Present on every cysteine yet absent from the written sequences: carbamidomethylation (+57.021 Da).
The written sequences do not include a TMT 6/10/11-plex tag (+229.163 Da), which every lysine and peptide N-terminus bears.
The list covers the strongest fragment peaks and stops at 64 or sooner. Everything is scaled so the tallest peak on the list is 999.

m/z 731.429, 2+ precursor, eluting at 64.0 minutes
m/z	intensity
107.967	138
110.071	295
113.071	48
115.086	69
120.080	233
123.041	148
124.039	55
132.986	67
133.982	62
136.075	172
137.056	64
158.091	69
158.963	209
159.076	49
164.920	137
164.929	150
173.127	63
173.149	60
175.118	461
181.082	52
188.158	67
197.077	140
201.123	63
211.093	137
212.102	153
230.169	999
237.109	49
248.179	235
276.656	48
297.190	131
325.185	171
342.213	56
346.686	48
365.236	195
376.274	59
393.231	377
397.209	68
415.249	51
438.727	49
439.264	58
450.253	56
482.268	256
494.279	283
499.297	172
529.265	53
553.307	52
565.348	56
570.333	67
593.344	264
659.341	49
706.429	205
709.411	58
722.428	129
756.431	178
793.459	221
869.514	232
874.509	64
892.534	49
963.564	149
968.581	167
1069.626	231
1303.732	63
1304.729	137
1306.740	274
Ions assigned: 175.118 y1 +R, 499.297 y5, 570.333 y6 +A, 756.431 y8 +SV, 869.514 y9 +L, 968.581 y10 +V, 1069.626 y11 +T, 393.231 b1 +Y, 494.279 b2 +T, 593.344 b3 +V, 706.429 b4 +L, 793.459 b5 +S, 892.534 b6 +V, 963.564 b7 +A, 158.091 y1-NH3, 482.268 y5-NH3, 553.307 y6-NH3, 365.236 a1, 565.348 a3, 722.428 parent-H2O(2+), 173.127 internal-TV-CO, 201.123 internal-TV, 212.102 internal-PGG, 325.185 internal-VAPG, 136.075 immonium Y, 230.169 whole tag
Peptide call: YTVLSVAPGGLR
Posterior probability: 99%
Matched intensity: 59% | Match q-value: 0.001 | From protein: Lymphocyte activation gene 3 protein (Lag3, Q61790) | Taxon: Mus musculus | Residues whose order the peaks leave open: P8-L11

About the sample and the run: The sample comes from Mus musculus. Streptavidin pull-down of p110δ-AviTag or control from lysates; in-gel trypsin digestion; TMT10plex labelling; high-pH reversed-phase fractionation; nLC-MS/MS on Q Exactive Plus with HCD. Conditions of this sample: material: CD4+ T cell blasts; extract: streptavidin affinity purification; mixed: p110δ-AviTag vs control pull-down, unstimulated vs TCR-stimulated. Enzyme used for proteolysis: trypsin. Precursors were fragmented using HCD; instrument: Q Exactive Plus.